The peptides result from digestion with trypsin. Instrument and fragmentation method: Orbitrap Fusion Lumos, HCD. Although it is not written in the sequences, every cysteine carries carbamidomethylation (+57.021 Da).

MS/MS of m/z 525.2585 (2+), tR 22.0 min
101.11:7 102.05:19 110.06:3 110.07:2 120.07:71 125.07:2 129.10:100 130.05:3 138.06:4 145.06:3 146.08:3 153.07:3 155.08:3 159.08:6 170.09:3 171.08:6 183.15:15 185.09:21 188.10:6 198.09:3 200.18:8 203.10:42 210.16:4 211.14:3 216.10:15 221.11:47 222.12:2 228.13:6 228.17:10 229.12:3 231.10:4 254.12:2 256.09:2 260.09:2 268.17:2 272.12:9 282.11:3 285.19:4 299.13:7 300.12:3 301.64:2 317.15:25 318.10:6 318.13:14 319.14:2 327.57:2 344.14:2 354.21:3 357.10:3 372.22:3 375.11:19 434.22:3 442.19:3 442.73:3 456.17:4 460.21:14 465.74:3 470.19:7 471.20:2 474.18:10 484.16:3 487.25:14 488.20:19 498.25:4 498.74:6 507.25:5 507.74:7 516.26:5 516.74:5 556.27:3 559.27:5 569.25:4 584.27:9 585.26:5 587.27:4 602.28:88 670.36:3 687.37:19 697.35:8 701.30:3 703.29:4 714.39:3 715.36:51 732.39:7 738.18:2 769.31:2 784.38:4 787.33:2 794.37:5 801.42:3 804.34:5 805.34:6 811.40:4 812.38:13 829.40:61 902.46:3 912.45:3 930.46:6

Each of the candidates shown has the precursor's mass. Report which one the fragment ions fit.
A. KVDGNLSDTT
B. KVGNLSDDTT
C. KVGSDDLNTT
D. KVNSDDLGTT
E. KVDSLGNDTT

Result: C, KVGSDDLNTT. Matched b and y ions stand at 7 for A, 8 for B, 11 for C, 6 for D and 7 for E.

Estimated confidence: 0.99
What each peak is: 120.07 is y1 +T | 221.11 is y2 +T | 228.17 is b2 +KV | 285.19 is b3 +G | 372.22 is b4 +S | 487.25 is b5 +D | 602.28 is b6 +D | 301.64 is b6++ | 715.36 is b7 +L | 829.40 is b8 +N | 930.46 is b9 +T | 102.05 is y1-H2O | 203.10 is y2-H2O | 317.15 is y3-H2O | 318.13 is y3-NH3 | 804.34 is y8-H2O | 210.16 is b2-H2O | 211.14 is b2-NH3 | 268.17 is b3-NH3 | 354.21 is b4-H2O | 584.27 is b6-H2O | 697.35 is b7-H2O | 811.40 is b8-H2O | 812.38 is b8-NH3 | 912.45 is b9-H2O | 101.11 is a1 | 200.18 is a2 | 687.37 is a7 | 902.46 is a9 | 516.26 is precursor-H2O++ | 516.74 is precursor-NH3++ | 145.06 is int(GS) | 188.10 is int(NT-CO) | 198.09 is int(NT-H2O) | 216.10 is int(NT) | 228.13 is int(LN) | 229.12 is int(DL) | 260.09 is int(GSD) | 318.10 is int(SDD) | 344.14 is int(DDL) | 375.11 is int(GSDD)